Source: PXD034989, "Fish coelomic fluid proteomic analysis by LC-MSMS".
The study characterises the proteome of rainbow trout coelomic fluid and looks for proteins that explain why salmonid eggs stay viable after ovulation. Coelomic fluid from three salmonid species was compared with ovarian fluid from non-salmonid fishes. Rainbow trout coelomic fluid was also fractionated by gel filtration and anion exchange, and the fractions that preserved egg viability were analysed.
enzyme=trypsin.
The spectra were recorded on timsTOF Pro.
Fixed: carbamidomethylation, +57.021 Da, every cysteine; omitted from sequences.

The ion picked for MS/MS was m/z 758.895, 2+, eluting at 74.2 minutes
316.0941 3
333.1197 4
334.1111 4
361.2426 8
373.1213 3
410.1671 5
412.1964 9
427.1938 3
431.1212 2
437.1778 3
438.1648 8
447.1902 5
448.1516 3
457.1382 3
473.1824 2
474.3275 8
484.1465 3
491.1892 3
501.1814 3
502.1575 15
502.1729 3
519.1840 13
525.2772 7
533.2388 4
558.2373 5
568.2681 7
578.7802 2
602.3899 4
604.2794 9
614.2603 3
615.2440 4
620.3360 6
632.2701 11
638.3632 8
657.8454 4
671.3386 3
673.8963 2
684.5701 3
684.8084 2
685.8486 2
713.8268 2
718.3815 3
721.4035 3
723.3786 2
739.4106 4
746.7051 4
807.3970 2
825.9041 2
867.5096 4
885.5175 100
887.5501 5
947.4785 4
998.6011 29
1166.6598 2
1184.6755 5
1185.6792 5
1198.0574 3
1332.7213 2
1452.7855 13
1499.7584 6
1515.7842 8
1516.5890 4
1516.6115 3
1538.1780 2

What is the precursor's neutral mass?
Multiplying (m/z − 1.00728) by 2 gives a neutral mass of 1515.775 Da.

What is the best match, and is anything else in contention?
ANM(ox)GEIPWQLLTK
Certainty: 99%
Could also be: none close

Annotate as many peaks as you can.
{"361.2426": "y3", "474.3275": "y4", "602.3899": "y5", "885.5175": "y7", "998.6011": "y8", "1184.6755": "y10", "723.3786": "y12²⁺", "333.1197": "b3", "519.1840": "b5", "632.2701": "b6", "867.5096": "y7-H2O", "1166.6598": "y10-H2O", "657.8454": "y11-NH3²⁺", "316.0941": "b3-NH3", "373.1213": "b4-NH3", "501.1814": "b5-H2O", "502.1575": "b5-NH3", "568.2681": "b6-CH4SO", "614.2603": "b6-H2O", "615.2440": "b6-NH3", "491.1892": "a5", "412.1964": "internal PWQ", "447.1902": "internal M(ox)GEI", "448.1516": "internal NM(ox)GE", "525.2772": "internal IPWQ", "638.3632": "internal PWQLL", "739.4106": "internal PWQLLT", "1185.6792": "y10 13C"}

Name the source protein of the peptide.
Uncharacterized protein (A0A8C7SFA9, Oncorhynchus mykiss), residues 1474 to 1486 (not unique: other genes encoding it, 2).

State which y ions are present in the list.
y3, y4, y5, y7, y8, y10 and y12.

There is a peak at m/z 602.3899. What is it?
m/z 602.3899 is labelled y5, which refers to the last 5 residues (QLLTK), charge 1+.

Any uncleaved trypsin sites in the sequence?
Count: 0.